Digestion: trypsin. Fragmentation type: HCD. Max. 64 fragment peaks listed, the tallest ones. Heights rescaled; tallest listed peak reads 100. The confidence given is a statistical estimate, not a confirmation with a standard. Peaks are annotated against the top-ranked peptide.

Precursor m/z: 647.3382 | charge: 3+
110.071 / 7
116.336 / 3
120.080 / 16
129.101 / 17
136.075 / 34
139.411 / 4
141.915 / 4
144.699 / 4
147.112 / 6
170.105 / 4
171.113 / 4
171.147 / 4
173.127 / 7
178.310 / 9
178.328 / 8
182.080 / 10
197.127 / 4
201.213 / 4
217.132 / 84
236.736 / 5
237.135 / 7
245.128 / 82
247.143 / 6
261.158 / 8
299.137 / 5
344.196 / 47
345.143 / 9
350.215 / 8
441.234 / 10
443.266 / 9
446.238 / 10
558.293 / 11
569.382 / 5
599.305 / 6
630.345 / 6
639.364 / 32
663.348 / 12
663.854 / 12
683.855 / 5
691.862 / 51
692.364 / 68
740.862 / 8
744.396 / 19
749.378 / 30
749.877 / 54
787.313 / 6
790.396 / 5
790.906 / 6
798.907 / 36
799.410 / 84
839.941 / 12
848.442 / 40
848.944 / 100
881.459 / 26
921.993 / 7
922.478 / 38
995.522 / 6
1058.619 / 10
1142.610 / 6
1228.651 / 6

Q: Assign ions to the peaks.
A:
y_1	147.112
y_2	261.158
y_4	446.238
y_6	630.345
y_7	744.396
y_8	881.459
y_8++	441.234
y_11	1228.651
y_12++	663.348
y_13++	691.862
y_14++	749.378
y_15++	798.907
y_16++	848.442
y_17++	921.993
b_2	245.128
b_3	344.196
b_4	443.266
b_5	558.293
b_8	799.410
y_1-H2O	129.101
y_14-NH3++	740.862
y_15-NH3++	790.396
y_16-NH3++	839.941
a_2	217.132
int(FV)	247.143
imm(H)	110.071
imm(F)	120.080
y_12++ iso1	663.854
y_13++ iso1	692.364

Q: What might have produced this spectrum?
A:
#1 PFVVDGPSFIHNALANNK (confidence 0.99)